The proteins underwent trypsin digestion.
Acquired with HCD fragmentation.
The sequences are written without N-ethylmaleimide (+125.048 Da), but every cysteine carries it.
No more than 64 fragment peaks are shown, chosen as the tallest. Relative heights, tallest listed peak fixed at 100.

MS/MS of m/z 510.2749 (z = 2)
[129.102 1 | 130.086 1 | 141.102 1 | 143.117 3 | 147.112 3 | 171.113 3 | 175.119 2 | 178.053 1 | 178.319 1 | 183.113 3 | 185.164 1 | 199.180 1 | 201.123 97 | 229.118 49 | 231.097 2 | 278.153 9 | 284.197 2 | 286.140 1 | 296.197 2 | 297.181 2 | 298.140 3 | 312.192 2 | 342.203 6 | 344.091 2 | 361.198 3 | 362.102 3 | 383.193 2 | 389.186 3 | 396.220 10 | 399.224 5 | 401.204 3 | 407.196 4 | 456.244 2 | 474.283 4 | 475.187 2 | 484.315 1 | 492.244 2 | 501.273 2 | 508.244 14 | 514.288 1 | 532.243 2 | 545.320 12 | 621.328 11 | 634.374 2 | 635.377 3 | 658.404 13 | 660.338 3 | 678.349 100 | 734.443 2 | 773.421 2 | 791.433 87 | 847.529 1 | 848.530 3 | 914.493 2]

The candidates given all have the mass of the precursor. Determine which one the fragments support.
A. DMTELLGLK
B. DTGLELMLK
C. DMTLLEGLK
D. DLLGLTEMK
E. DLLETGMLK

Candidate D. The b and y ion matches total 1 for A, 1 for B, 1 for C, 11 for D and 6 for E.

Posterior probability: 99%
Fragment assignments:
m/z 129.102: y1-18
m/z 130.086: y1-17
m/z 143.117: int. LG-28
m/z 147.112: y1
m/z 171.113: int. LG
m/z 201.123: a2
m/z 229.118: b2
m/z 231.097: int. TE
m/z 278.153: y2
m/z 284.197: int. LLG
m/z 342.203: b3
m/z 389.186: y3-18
m/z 396.220: y7^2
m/z 399.224: b4
m/z 401.204: int. GLTE
m/z 407.196: y3
m/z 501.273: precursor-18^2
m/z 508.244: y4
m/z 621.328: y5
m/z 660.338: y6-18
m/z 678.349: y6
m/z 773.421: y7-18
m/z 791.433: y7